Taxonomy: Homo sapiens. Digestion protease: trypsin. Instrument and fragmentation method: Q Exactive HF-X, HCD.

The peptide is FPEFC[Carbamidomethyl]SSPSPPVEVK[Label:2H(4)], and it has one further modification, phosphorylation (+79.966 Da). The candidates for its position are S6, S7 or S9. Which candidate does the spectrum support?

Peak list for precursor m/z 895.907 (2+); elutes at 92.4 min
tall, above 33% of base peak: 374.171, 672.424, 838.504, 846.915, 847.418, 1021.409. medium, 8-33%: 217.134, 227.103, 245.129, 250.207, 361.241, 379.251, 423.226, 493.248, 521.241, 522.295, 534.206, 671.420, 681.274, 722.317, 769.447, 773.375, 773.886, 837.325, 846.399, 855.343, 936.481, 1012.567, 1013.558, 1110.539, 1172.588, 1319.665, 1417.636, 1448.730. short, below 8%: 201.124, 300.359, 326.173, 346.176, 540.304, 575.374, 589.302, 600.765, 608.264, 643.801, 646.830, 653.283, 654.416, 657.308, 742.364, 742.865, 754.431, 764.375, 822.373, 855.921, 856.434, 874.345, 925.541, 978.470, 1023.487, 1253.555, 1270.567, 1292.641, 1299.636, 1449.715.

FPEFC[Carbamidomethyl]SSPS[Phospho]PPVEVK[Label:2H(4)], modified at S9. Supporting ion data: b(7) at 855.343 and y(8) at 936.481. Fit: S9, not S7. b(7) at 855.343 and y(8) at 936.481 can be explained by S9 but not by S6.

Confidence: confident, 99%
Fragment annotation: 672.424 (y(6)), 847.418 (parent-H3PO4++ 13C), 374.171 (b(3)), 838.504 (y(8)-H3PO4), 846.915 (parent-H3PO4++), 1021.409 (b(9)-H3PO4), 227.103 (internal PE), 245.129 (b(2)), 1172.588 (y(11)-H3PO4), 217.134 (a(2)), 250.207 (y(2)), 1012.567 (y(10)-H3PO4), 936.481 (y(8)), 1319.665 (y(12)-H3PO4), 493.248 (a(4)), 521.241 (b(4)), 773.375 (y(14)-H3PO4++), 837.325 (b(7)-H2O), 1448.730 (y(13)-H3PO4), 1110.539 (y(10)), 361.241 (y(3)-H2O), 534.206 (internal PEFC[Carbamidomethyl]), 379.251 (y(3)), 423.226 (internal PPVE), 855.343 (b(7)), 1417.636 (y(12)), 681.274 (b(5)), 522.295 (internal PPVEV), 822.373 (y(14)++), 654.416 (y(6)-H2O), 575.374 (y(5)), 1270.567 (y(11)), 346.176 (a(3)), 326.173 (internal PVE), 1253.555 (y(11)-NH3), 925.541 (y(9)-H3PO4)